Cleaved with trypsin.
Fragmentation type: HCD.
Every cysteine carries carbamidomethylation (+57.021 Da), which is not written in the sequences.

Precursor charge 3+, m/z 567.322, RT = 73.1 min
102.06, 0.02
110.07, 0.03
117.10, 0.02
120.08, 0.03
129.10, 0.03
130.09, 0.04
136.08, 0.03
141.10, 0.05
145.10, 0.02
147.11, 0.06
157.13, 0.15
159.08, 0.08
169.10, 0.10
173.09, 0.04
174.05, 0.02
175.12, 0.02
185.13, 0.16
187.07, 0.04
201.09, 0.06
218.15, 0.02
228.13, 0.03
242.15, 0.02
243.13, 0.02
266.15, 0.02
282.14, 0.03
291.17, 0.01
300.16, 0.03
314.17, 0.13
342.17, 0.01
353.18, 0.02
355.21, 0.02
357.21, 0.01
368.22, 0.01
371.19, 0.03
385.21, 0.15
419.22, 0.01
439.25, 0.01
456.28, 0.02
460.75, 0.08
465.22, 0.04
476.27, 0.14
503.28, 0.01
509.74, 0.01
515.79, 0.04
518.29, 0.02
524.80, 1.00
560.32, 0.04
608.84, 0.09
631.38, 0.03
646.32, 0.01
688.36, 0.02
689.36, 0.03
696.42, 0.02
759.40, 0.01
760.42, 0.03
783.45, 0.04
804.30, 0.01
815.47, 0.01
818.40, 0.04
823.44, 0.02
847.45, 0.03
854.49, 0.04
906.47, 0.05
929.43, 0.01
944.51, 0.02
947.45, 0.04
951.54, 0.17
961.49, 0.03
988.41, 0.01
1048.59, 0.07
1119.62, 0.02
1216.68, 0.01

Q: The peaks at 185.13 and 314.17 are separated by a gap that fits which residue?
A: Observed difference: 129.04. Matching residue: glutamate (E). Residue mass: 129.04.

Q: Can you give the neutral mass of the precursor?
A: The expression (m/z − 1.00728) × 3 evaluates to 1698.944 Da.

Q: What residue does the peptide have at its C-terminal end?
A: Lysine, K.

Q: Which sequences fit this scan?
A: ALEAVPAPPASGPRAPAK 99%

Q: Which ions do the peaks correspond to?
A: imm E 102.06, y1-H2O 129.10, y1-NH3 130.09, internal-PA-CO 141.10, y1 147.11, a2 157.13, internal-AS 159.08, internal-PA 169.10, internal-EA-CO 173.09, b2 185.13, internal-EA 201.09, y2 218.15, internal-LE 243.13, internal-PAP 266.15, internal-EAV-H2O 282.14, internal-EAV 300.16, b3 314.17, internal-PPAS 353.18, a4 357.21, b4 385.21, y10(2+) 476.27, y11-H2O(2+) 515.79, y11(2+) 524.80, y12(2+) 560.32, y13(2+) 608.84, y7 696.42, y8 783.45, y9 854.49, y10 951.54, y11 1048.59, y12 1119.62, y13 1216.68

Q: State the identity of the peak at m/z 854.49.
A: m/z: 854.49 | Ion: y9 | Description: the last 9 residues (ASGPRAPAK), charge 1+